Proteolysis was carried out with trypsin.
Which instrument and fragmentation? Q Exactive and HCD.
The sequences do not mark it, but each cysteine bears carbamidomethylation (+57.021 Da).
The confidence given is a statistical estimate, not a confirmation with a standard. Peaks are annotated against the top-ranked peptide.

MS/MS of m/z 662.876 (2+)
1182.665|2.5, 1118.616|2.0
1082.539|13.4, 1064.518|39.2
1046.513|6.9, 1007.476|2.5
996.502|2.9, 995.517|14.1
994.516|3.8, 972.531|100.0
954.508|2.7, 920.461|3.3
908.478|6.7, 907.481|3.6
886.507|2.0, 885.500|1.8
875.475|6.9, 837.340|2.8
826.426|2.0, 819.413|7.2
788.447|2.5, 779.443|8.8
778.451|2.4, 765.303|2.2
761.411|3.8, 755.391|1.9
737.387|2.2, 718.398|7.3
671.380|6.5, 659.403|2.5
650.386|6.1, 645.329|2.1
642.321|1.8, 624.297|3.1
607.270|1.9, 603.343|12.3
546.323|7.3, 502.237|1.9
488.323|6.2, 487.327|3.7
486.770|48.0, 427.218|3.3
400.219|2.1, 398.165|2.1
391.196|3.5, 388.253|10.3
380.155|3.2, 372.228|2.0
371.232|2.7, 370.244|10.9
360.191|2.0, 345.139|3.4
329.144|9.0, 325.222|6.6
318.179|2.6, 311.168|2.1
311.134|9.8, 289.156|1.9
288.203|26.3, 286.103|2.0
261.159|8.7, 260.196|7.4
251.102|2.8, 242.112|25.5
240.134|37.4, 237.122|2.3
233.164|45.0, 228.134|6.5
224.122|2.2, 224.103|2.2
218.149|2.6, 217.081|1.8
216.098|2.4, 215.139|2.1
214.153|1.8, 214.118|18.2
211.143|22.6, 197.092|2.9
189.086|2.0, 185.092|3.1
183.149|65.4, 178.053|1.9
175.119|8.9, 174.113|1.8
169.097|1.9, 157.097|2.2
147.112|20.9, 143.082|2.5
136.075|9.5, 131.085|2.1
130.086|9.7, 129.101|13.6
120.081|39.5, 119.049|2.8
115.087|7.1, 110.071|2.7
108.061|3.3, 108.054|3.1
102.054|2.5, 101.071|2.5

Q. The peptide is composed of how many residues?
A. 13 residues in total.

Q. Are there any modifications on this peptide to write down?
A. No, nothing to report.

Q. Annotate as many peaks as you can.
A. 102.05: imm. E, 115.09: a2, 129.10: y1-H2O, 130.09: y1-NH3, 143.08: b2, 147.11: y1, 218.15: y2, 240.13: b3, 400.22: NTLA internal, 427.22: IPSE internal, 486.77: y9++, 546.32: y5, 659.40: y6, 761.41: b8-H2O, 788.45: y7, 875.48: y8, 972.53: y9, 994.52: b10, 1182.67: y11

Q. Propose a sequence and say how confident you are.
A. AAPIPSEINTLAK
Confidence: firm
Other contenders: none

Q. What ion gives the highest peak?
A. The m/z 972.531 peak is y9, meaning the last 9 residues (PSEINTLAK), charge 1+.